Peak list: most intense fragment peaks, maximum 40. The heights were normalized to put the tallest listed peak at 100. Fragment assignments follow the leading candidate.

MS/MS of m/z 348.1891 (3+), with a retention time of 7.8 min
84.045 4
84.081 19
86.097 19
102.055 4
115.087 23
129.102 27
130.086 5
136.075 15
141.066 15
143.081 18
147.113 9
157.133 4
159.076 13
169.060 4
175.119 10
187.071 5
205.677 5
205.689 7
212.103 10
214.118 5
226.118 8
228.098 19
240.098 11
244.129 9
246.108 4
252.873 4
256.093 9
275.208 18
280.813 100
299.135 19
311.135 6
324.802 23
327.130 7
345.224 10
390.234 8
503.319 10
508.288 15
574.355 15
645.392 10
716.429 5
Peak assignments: imm K-NH3 (84.081); imm L/I (86.097); y1-H2O (129.102); y1-NH3 (130.086); y1 (147.113); internal-AAA (214.118); a3 (228.098); internal-N(-nh3)AA (240.098); b3 (256.093); y2 (275.208); a4 (299.135); internal-N(-nh3)AAA (311.135); b4 (327.130); y3 (390.234); y4 (503.319); y5 (574.355); y6 (645.392); y7 (716.429)
Candidate peptides: {"SN(-nh3)AAAAALDKK": "70%", "none of these": "30%"}

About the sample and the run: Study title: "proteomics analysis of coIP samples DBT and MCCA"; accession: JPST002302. The biological source of the sample is Mus musculus. Sample conditions: genotype: wild type; treatment: IgG control pull-down. Enzymatic digestion was performed using trypsin. Acquisition details: instrument Q Exactive, fragmentation HCD.